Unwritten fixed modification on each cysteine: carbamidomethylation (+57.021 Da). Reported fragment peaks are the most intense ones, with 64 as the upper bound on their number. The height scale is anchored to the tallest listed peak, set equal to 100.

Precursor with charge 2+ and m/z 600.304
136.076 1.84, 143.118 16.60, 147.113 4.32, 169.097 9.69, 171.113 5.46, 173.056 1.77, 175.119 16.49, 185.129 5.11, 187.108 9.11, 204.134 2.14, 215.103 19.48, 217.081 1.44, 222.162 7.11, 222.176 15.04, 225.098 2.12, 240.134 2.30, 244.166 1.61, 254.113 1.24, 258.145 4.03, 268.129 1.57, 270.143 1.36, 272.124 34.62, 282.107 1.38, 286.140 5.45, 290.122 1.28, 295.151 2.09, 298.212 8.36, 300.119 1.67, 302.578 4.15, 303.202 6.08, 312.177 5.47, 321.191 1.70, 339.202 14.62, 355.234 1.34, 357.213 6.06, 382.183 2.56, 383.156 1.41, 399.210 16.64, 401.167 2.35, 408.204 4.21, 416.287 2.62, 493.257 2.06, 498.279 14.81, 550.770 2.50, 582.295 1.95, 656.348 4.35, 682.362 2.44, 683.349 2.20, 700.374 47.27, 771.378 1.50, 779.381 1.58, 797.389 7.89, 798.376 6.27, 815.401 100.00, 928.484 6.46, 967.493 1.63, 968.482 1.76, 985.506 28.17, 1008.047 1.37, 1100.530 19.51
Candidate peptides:
* VDGIDTTVSHR (confidence 99%)
Modified residues: none
Calculated monoisotopic mass: 1198.5942 Da
Share of listed intensity explained: 77%
From protein: Prolyl endopeptidase (KK1_008197, A0A151U831)
Position in protein: 334-344
Organism: Cajanus cajan
Precursor neutral mass: 1198.593 Da
Order taken from the database: none
Assigned peaks:
136.076 1.84 "?", 143.118 16.60 "GI-CO internal", 147.113 4.32 "?", 169.097 9.69 "?", 171.113 5.46 "GI internal", 173.056 1.77 "DG internal", 175.119 16.49 "y1", 185.129 5.11 "?", 187.108 9.11 "a2", 204.134 2.14 "?", 215.103 19.48 "b2", 217.081 1.44 "DT internal", 222.162 7.11 "?", 222.176 15.04 "?", 225.098 2.12 "SH internal", 240.134 2.30 "?", 244.166 1.61 "?", 254.113 1.24 "b3-H2O", 258.145 4.03 "?", 268.129 1.57 "?", 270.143 1.36 "?", 272.124 34.62 "b3", 282.107 1.38 "?", 286.140 5.45 "DGI internal", 290.122 1.28 "?", 295.151 2.09 "y2-NH3", 298.212 8.36 "?", 300.119 1.67 "?", 302.578 4.15 "?", 303.202 6.08 "?", 312.177 5.47 "y2", 321.191 1.70 "?", 339.202 14.62 "?", 355.234 1.34 "?", 357.213 6.06 "?", 382.183 2.56 "y3-NH3", 383.156 1.41 "?", 399.210 16.64 "y3", 401.167 2.35 "DGID internal", 408.204 4.21 "y7++", 416.287 2.62 "?", 493.257 2.06 "y9++", 498.279 14.81 "y4", 550.770 2.50 "y10++", 582.295 1.95 "y5-NH3", 656.348 4.35 "?", 682.362 2.44 "y6-H2O", 683.349 2.20 "y6-NH3", 700.374 47.27 "y6", 771.378 1.50 "?", 779.381 1.58 "?", 797.389 7.89 "y7-H2O", 798.376 6.27 "y7-NH3", 815.401 100.00 "y7", 928.484 6.46 "y8", 967.493 1.63 "y9-H2O", 968.482 1.76 "y9-NH3", 985.506 28.17 "y9", 1008.047 1.37 "?", 1100.530 19.51 "y10"

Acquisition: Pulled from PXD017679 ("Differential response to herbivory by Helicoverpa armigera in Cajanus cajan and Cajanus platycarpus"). Source species: Cajanus cajan. Sample conditions: material: leaf. Digested with trypsin. Run on Q Exactive HF.